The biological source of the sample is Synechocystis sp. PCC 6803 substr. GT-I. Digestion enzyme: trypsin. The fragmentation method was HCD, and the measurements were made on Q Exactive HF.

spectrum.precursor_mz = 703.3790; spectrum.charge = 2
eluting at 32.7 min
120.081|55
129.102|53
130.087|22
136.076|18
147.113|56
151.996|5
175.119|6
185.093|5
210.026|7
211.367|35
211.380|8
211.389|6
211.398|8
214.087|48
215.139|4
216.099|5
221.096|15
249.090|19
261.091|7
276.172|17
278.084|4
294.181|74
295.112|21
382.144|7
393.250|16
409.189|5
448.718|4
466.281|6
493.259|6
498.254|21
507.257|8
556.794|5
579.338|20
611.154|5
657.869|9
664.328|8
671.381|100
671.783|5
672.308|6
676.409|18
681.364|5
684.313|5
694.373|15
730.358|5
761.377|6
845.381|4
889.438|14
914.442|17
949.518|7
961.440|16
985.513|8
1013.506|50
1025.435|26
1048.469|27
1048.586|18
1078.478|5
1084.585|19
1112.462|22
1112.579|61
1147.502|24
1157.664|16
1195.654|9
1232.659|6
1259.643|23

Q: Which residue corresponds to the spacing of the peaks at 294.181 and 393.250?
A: With a residue mass of 99.068, valine (V) matches the gap of 99.069.

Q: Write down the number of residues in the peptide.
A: Peptide length = 12 residues.

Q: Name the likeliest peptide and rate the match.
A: M(+15.99)TPERVPSVVFK - 99%

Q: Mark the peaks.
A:
120.081  immonium F
129.102  y(1)-H2O
130.087  y(1)-NH3
147.113  y(1)
185.093  b(2)-CH4SO
221.096  a(2)
249.090  b(2)
276.172  y(2)-H2O
294.181  y(2)
393.250  y(3)
448.718  b(8)-H2O++
498.254  b(9)-H2O++
507.257  b(9)++
556.794  b(10)++
579.338  y(10)++
671.381  parent-CH4SO++
676.409  y(6)
694.373  parent-H2O++
730.358  b(6)
914.442  b(8)
949.518  b(9)-CH4SO
985.513  a(9)
1013.506  b(9)
1048.586  b(10)-CH4SO
1084.585  a(10)
1112.579  b(10)
1157.664  y(10)
1195.654  b(11)-CH4SO
1259.643  b(11)

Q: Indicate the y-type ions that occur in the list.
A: y1, y2, y3, y6 and y10.